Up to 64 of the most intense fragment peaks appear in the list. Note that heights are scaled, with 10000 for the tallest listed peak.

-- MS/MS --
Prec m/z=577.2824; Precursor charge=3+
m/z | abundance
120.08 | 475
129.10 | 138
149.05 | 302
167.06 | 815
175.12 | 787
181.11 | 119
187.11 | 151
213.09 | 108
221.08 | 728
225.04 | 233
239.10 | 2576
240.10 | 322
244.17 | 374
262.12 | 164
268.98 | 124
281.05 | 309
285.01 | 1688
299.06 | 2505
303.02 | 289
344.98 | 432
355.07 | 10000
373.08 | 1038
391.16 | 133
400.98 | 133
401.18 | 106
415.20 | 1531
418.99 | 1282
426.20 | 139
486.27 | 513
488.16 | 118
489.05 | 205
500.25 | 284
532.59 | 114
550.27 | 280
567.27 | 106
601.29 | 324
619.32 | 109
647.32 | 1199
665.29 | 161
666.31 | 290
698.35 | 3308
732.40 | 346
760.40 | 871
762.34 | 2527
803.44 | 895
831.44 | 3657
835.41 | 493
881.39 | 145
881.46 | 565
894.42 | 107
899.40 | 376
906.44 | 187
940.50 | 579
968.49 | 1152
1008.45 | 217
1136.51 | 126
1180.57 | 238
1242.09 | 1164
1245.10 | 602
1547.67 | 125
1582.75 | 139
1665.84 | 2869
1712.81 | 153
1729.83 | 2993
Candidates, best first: {"RDEVFIAHPDM(ox)LDR": "firm"}
Modified residues: oxidation on M11 | Molecular formula: C74H116N22O24S | Monoisotopic mass: 1728.8254 Da | Bonds covered: 9 of 13 | Protein: Fe-S oxidoreductase (NCAV_1498, A0A2K5ASS7) | Protein's organism: Candidatus Nitrosocaldus | Neutral mass: 1728.825 Da | Order not fixed by the main ion series: R1-E3, M11-D13
Annotated peaks:
y1: 175.12
y4: 550.27
y5: 665.29
y6: 762.34
y7: 899.40
b3: 401.18
b4: 500.25
b5: 647.32
b6: 760.40
b7: 831.44
b8: 968.49
b10: 1180.57
y4-CH4SO: 486.27
y5-CH4SO: 601.29
y6-CH4SO: 698.35
y7-CH4SO: 835.41
y7-H2O: 881.39
y8-CH4SO: 906.44
a5: 619.32
a6: 732.40
a7: 803.44
a8: 940.50
p: 1729.83
imm F: 120.08

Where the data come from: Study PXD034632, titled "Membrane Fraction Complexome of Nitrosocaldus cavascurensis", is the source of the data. Sample species: Candidatus Nitrosocaldus cavascurensis. Sample details: material: cell membrane fraction; medium: freshwater medium with 1 mM ammonium chloride and 1 mM pyruvate; setting: bioreactor batch culture at 68 °C, pH 7.0; extract: n-dodecyl-beta-D-maltoside solubilized membrane proteins, blue-native PAGE gel bands. For digestion, trypsin was used. Instrument of acquisition: Q Exactive HF. Fragment m/z values are singly charged equivalents where a charge could be assigned, and as recorded otherwise.